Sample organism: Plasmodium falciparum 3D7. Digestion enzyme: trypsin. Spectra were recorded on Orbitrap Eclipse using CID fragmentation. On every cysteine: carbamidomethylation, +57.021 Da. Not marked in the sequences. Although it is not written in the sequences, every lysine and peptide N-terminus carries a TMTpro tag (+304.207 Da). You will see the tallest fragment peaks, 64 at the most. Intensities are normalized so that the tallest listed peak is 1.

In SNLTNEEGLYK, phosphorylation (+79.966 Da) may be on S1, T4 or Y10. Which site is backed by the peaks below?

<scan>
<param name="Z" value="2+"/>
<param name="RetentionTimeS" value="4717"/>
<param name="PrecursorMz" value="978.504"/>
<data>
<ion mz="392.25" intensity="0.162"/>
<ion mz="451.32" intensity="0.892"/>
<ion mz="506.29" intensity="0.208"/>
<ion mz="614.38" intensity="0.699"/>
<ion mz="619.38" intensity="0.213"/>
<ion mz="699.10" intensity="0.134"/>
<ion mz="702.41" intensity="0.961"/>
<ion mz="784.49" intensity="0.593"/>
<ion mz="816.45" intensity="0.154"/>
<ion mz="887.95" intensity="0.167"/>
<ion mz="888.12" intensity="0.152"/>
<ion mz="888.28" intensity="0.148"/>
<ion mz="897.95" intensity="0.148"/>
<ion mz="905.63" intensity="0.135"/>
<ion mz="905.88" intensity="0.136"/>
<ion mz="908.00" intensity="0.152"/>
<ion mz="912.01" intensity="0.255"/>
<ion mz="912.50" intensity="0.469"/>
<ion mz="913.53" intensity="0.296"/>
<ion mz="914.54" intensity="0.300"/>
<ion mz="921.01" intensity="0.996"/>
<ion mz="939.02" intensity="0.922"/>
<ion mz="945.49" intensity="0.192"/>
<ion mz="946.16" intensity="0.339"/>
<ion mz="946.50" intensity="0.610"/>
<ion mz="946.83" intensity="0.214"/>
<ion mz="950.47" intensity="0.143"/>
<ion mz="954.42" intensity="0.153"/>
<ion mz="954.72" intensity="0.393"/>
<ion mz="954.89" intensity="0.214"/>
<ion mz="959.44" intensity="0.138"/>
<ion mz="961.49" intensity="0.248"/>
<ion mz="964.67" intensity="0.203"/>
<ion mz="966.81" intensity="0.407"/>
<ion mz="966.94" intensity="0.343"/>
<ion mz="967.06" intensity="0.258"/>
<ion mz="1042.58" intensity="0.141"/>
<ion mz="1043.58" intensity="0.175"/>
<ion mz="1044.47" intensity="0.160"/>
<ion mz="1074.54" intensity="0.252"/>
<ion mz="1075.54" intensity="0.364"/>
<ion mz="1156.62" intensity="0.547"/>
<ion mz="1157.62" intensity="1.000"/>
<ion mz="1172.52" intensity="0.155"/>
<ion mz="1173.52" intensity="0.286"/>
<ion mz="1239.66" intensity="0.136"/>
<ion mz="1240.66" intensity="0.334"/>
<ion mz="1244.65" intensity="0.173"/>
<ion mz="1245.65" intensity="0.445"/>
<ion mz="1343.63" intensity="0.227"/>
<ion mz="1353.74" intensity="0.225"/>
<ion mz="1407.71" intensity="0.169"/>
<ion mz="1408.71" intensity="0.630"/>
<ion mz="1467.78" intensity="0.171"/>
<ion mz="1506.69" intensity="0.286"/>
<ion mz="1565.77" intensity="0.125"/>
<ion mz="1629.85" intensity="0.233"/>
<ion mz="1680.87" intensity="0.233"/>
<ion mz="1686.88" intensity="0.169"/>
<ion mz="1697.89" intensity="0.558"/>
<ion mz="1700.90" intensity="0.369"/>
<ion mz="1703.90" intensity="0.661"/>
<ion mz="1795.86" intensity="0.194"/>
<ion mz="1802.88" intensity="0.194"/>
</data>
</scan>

T4, not S1, is consistent with b1 at 392.25, b2 at 506.29 and b3 at 619.38. Checked against y2 at 614.38, y4 at 784.49 and y7 at 1156.62: T4 fits, no fit for Y10. The location is T4: SNLT[+79.9663]NEEGLYK.

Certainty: 0.99
Marked peaks:
392.25: b1
451.32: y1
506.29: b2
614.38: y2
619.38: b3
702.41: b4-H3PO4
784.49: y4
816.45: b5-H3PO4
913.53: y5
914.54: y5 isotope
945.49: b6-H3PO4
1042.58: y6
1043.58: y6 isotope
1074.54: b7-H3PO4
1156.62: y7
1172.52: b7
1239.66: y8-H3PO4
1244.65: b9-H3PO4
1407.71: b10-H3PO4